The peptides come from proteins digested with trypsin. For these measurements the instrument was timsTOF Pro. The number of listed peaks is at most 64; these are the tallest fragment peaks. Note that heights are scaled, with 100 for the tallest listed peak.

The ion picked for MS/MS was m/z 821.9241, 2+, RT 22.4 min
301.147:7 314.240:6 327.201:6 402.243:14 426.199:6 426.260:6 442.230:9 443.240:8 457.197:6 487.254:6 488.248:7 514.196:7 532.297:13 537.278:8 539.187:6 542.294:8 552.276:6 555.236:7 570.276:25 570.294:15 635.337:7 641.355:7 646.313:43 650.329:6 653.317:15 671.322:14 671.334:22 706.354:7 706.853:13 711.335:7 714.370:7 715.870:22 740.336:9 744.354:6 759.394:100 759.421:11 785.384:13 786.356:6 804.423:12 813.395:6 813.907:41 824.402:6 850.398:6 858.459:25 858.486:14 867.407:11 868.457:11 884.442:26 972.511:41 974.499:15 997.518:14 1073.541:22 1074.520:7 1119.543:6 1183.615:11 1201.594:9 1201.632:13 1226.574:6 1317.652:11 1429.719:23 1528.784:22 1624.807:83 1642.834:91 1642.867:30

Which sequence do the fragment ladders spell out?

Precursor m/z 821.9241 at 2+ works out to 1641.834 Da neutral mass.

The y series is read from the C-terminus and starts from water plus a proton (19.018):
y(n) 402.243: +383.225 = unidentified residues
y(n) 646.313: +244.070 = a gap that fits D + E, or M(+15.99) + P (order open)
y(n) 759.394: +113.081 = L/I
y(n) 858.459: +99.065 = V
y(n) 972.511: +114.052 = N
y(n) 1073.541: +101.030 = T
y(n) 1429.719: +356.178 = unidentified residues
y(n) 1528.784: +99.065 = V
Subtracting the last y ion from MH+: 114.06 = a mass that would fit N, or G + G

The b series goes from the N-terminus, and its starting value is a proton (1.007):
b(n) 327.201: +326.194 = unidentified residues
b(n) 442.230: +115.029 = D
b(n) 570.294: +128.064 = Q
b(n) 671.334: +101.040 = T
b(n) 785.384: +114.050 = N
b(n) 884.442: +99.058 = V
b(n) 997.518: +113.076 = L/I

The complement of y 1429.719 lies 113.07 from b 327.201: L/I

Combined: [114.06 Da]VLDQTNVL[244.070 Da][383.225 Da]. These steps give only the mass of each gap. Leu and Ile weigh the same, so both are written L.

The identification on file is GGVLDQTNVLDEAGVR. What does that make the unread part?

The gap of 114.06 is GG, calculated 114.043.
The gap of 244.070 is DE, calculated 244.070.
The gap of 383.225 is AGVR, calculated 383.228.
Total: 1641.832 Da calculated, 1641.834 Da from the precursor.

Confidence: secure, 99%
Explained peaks:
* 327.20 = b4
* 402.24 = y4
* 442.23 = b5
* 537.28 = y10(2+)
* 542.29 = a6
* 552.28 = b6-18
* 570.29 = b6
* 646.31 = y6
* 653.32 = b7-18
* 671.33 = b7
* 706.35 = y13-18(2+)
* 706.85 = y13-17(2+)
* 759.39 = y7
* 785.38 = b8
* 813.40 = p-17(2+)
* 858.46 = y8
* 867.41 = b9-17
* 884.44 = b9
* 972.51 = y9
* 997.52 = b10
* 1073.54 = y10
* 1183.62 = y11-18
* 1201.63 = y11
* 1429.72 = y13
* 1528.78 = y14
* 1642.83 = p